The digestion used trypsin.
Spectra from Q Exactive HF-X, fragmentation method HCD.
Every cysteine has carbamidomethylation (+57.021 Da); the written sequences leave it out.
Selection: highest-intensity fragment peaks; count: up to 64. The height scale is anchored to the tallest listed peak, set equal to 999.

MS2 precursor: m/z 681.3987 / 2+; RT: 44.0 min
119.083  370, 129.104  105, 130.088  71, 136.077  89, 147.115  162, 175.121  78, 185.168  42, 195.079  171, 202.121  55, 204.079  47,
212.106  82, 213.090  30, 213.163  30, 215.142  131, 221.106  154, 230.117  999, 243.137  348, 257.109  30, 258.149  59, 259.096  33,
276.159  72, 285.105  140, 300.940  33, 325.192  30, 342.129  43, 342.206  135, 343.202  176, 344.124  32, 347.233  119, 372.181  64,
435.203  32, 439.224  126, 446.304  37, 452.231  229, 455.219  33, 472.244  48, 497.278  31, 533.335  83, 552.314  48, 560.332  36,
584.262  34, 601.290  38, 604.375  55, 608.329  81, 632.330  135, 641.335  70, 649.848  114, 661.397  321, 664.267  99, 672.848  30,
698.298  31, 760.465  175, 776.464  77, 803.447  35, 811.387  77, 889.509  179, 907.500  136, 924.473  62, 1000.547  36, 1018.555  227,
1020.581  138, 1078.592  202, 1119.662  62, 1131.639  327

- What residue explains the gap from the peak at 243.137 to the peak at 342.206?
  The separation is 99.069, consistent with valine (V) at residue mass 99.068.

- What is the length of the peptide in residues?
  Length: 12 residues.

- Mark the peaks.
  147.12 y1 +K; 604.38 y5; 776.46 y7 +AT; 907.50 y8 +M; 1020.58 y9 +I; 1119.66 y10 +V; 560.33 y10²⁺; 243.14 b2 +LE; 342.21 b3 +V; 129.10 y1-H2O; 130.09 y1-NH3; 215.14 a2

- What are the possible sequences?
  LEVIMATESLKK
Confidence in the match: very strong
Next best: none close
Probable co-eluting peptide: M[Oxidation]HGLENLLYEK, 2+, precursor 681.85. Ions: 276.16 y2; 285.11 b2; 342.13 b3; 439.22 y3; 698.30 b6; 811.39 b7; 924.47 b8; 1078.59 y9